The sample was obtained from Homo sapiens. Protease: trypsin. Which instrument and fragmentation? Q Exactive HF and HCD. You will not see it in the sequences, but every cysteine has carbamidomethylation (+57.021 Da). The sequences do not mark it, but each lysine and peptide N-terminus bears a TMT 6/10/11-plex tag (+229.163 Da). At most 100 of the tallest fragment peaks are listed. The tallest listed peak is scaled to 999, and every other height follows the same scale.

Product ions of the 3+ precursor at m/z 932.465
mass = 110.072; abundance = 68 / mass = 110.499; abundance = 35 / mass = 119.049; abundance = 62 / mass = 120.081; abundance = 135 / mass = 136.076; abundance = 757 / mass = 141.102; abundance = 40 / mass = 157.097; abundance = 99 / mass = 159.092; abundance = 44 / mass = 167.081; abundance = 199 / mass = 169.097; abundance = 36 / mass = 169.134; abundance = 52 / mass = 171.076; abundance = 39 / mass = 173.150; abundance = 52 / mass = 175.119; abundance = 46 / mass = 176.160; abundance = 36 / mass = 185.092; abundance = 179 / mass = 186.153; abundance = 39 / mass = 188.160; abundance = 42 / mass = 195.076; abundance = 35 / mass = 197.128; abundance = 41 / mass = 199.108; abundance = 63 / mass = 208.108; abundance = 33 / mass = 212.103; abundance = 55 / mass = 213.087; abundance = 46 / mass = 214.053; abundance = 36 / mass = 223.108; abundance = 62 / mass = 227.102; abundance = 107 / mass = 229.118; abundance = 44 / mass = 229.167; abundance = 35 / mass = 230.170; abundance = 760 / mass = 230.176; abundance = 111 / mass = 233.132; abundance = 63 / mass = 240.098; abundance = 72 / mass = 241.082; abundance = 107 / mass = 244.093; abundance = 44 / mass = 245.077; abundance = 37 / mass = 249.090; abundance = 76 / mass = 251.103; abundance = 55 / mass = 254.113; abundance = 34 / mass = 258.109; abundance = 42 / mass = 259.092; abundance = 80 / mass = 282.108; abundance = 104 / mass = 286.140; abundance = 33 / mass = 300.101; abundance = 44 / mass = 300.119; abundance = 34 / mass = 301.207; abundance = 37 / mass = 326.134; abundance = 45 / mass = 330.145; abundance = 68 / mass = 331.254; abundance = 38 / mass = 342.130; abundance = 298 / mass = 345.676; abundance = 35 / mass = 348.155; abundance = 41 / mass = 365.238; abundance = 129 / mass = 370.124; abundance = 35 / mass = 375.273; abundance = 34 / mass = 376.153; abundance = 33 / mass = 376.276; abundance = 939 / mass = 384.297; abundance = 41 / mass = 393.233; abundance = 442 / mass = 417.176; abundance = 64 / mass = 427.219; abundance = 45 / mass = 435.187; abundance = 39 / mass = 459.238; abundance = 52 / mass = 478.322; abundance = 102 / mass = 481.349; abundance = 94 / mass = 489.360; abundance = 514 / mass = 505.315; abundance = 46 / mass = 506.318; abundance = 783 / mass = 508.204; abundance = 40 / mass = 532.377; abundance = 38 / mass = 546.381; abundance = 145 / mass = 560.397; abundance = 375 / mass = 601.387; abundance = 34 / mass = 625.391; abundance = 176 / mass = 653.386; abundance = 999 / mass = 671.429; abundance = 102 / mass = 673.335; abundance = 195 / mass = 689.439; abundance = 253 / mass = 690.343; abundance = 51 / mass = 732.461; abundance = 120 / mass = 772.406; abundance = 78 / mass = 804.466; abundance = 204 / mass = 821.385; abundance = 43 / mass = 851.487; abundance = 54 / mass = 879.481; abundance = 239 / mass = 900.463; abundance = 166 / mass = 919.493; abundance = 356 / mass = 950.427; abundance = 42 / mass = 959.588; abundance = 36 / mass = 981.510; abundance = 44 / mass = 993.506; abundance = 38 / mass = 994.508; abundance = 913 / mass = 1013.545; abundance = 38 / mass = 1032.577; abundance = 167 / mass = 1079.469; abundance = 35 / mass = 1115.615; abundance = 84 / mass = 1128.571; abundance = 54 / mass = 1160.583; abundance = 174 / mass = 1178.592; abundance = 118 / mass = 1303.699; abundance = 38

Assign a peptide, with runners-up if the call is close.
YLFPEDPSYSSTM[+15.9949]IDDEALK
Probability: 99%

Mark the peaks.
376.276 (y1), 489.360 (y2), 560.397 (y3), 689.439 (y4), 804.466 (y5), 919.493 (y6), 1032.577 (y7), 393.233 (b1), 506.318 (b2), 653.386 (b3), 879.481 (b5), 994.508 (b6), 1178.592 (b8), 671.429 (y4-H2O), 1115.615 (y8-CH4SO), 1303.699 (y10-CH4SO), 1160.583 (b8-H2O), 365.238 (a1), 478.322 (a2), 625.391 (a3), 851.487 (a5), 157.097 (int(PS-CO)), 167.081 (int(PS-H2O)), 185.092 (int(PS)), 199.108 (int(PE-CO)), 213.087 (int(DP)), 223.108 (int(SY-CO)), 227.102 (int(PE)), 229.118 (int(ID)), 245.077 (int(ED)), 249.090 (int(TM[+15.9949])), 251.103 (int(SY)), 282.108 (int(DPS-H2O)), 300.119 (int(DPS)), 330.145 (int(PSY-H2O)), 342.130 (int(PED)), 348.155 (int(PSY)), 376.153 (int(M[+15.9949]ID)), 435.187 (int(PSYS)), 120.081 (Imm-F), 136.076 (Imm-Y), 230.170 (whole tag)

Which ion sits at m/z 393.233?
m/z 393.233 is assigned as b1, that is, the first residue (Y), charge 1+.

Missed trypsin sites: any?
There are none.

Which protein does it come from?
5'-AMP-activated protein kinase catalytic subunit alpha-1 (PRKAA1, Q13131), residues 286 to 305.